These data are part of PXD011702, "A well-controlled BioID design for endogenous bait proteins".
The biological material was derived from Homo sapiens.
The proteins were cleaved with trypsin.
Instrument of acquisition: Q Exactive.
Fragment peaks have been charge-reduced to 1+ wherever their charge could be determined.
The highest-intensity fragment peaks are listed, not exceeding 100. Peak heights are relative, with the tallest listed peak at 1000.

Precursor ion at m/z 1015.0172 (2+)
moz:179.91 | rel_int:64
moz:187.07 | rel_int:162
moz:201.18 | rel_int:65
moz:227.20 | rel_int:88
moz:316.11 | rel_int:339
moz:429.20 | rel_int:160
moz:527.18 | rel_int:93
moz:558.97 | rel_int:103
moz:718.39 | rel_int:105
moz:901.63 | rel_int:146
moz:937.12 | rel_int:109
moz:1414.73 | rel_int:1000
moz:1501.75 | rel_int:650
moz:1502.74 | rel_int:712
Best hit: GEELVSPEDLLEWLRPF
Confidence: 0.90
Calculated mass: 2028.0204 Da; Taxon: Homo sapiens; Termini: one end was not made by the enzyme
Fragment ions:
- 187.07: b2
- 316.11: b3
- 429.20: b4
- 718.39: y5
- 1414.73: y11
- 1501.75: y12
- 1502.74: y12+i